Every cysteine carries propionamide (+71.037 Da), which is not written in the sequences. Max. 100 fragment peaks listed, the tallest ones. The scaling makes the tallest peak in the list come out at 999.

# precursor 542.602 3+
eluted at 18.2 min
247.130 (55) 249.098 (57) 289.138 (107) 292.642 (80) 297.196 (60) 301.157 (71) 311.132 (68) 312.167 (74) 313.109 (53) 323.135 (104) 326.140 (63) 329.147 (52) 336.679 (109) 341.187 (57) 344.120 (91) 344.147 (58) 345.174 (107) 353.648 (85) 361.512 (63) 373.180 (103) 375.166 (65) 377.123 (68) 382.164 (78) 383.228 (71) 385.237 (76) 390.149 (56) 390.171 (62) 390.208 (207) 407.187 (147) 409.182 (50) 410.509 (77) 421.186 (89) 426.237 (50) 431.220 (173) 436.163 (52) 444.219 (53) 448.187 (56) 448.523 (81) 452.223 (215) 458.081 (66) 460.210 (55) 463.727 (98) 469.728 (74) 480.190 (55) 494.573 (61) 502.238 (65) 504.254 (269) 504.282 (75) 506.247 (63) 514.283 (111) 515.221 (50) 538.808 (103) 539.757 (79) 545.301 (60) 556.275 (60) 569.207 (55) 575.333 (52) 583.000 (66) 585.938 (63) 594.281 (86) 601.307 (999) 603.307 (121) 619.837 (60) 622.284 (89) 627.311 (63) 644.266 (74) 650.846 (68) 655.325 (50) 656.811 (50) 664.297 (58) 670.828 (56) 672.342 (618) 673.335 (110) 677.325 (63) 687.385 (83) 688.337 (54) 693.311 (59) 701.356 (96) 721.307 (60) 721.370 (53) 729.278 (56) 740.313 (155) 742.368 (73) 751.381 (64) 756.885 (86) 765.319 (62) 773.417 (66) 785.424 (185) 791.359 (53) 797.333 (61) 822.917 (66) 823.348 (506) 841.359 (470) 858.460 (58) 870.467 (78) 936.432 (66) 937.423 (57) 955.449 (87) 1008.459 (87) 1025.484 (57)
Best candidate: SNIHCNTIAPNAGSR
Est. probability: 99%
Modified residues: only the fixed ones
Chemical formula: C65H108N24O23S
Monoisotopic mass: 1624.7740 Da
Backbone bonds with an ion: 7 of 14
Species: Homo sapiens
Observed mass: 1624.784 Da
Order not shown by the fragments: S1-H4, C5-N6, A12-R15
Peak annotations:
292.642 y6-NH3++
301.157 y6++
336.679 y7++
373.180 y4-NH3
383.228 internal-TIAP
390.208 y4
421.186 b7++
452.223 b4
504.254 y5
601.307 y6
655.325 y7-NH3
672.342 y7
740.313 b6
785.424 y8
823.348 b7-H2O
841.359 b7
936.432 b8-H2O
937.423 b8-NH3
1008.459 b9-NH3
1025.484 b9

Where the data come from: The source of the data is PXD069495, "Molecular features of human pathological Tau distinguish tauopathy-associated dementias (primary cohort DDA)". Taxonomy: Homo sapiens. Recorded for this sample: material: cerebral cortex; clinical group: Alzheimer disease; extract: sarkosyl-insoluble fraction. Peptides were produced with trypsin as the protease. The experiment used timsTOF Pro as its mass spectrometer.